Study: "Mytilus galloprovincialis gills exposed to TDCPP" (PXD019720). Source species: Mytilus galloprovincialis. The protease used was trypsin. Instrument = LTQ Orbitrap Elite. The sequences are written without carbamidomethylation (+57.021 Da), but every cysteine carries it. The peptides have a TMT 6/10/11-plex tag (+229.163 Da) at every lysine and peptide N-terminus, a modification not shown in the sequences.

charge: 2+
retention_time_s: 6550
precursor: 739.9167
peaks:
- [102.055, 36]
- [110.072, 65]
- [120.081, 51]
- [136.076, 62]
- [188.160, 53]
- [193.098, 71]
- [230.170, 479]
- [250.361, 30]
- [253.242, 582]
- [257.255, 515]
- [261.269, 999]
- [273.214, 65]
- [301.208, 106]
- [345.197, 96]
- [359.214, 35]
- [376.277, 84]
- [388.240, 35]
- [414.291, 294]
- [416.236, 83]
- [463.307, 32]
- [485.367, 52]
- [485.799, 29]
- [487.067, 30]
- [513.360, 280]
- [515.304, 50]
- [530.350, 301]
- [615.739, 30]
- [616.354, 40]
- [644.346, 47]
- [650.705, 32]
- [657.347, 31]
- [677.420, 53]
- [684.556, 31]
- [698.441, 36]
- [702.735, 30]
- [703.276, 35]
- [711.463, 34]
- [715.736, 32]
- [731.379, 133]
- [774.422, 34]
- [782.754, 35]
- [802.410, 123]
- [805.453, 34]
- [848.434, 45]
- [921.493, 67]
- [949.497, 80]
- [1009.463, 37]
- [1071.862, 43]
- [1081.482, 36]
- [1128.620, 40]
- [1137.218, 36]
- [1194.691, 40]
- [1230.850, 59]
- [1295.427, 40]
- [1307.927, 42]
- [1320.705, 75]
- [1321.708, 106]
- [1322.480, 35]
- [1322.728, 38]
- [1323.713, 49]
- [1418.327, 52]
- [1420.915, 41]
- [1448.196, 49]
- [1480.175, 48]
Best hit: DAVESAFPGK [confident]
Modified residues: only the fixed ones; Elemental formula: C61[13C]8H109N13[15N]2O20; Calculated monoisotopic mass: 1477.8182 Da; Mass error: +0.4 ppm; Backbone bonds with an ion: 8 of 9; Protein match: Heat shock 70 kDa protein 12A (MGAL_10B079446, A0A8B6GIP2); Organism: Mytilus galloprovincialis; Order taken from the database: P8-G9
Peaks accounted for: 102.055 is immonium E, 120.081 is immonium F, 230.170 is whole tag, 345.197 is b1, 376.277 is y1, 388.240 is a2, 416.236 is b2, 515.304 is b3, 530.350 is y3, 616.354 is a4, 644.346 is b4, 677.420 is y4, 731.379 is b5, 774.422 is a6, 802.410 is b6